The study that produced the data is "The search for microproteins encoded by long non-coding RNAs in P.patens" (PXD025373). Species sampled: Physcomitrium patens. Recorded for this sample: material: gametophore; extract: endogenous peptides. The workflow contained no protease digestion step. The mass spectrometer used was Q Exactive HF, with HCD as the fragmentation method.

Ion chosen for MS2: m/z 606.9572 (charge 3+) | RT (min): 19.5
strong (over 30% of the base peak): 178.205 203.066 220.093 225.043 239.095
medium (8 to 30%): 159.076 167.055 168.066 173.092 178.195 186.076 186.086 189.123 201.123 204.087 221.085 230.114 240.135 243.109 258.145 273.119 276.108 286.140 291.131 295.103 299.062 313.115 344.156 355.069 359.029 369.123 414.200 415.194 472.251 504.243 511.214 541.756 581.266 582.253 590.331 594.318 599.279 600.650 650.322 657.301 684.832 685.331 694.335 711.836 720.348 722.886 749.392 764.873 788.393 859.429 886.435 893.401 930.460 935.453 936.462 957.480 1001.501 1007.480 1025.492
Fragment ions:
220.093 y2 +SN
291.131 y3 +A
286.140 b3 +DGL
414.200 b4 +Q
599.279 b6 +NA
650.322 b14²⁺
764.873 b17²⁺ +SAA
203.066 y2-NH3
273.119 y3-H2O
344.156 y4-H2O
415.194 y5-H2O
886.435 y10-H2O
957.480 y11-H2O
694.335 y16-H2O²⁺
511.214 b5-NH3
581.266 b6-H2O
582.253 b6-NH3
684.832 b15-H2O²⁺
720.348 b16-H2O²⁺
258.145 a3
230.114 internal SAA
243.109 internal NAG
685.331 b15-H2O²⁺+i
Sequence: DGLQNAGSTAKQAGSAAASN (90%)
Formula: C71H119N25O31 | Calculated monoisotopic mass: 1817.8504 Da | Share of listed intensity explained: 38% | Cleavages seen: 6 of 19 | Protein match: Uncharacterized protein (LOC112272658, A0A2K1IX92) | Protein's organism: Physcomitrium patens | Neutral mass: 1817.850 Da | Order not fixed by the main ion series: D1-L3, N5-A6, G7-G14, S15-A17, S19-N20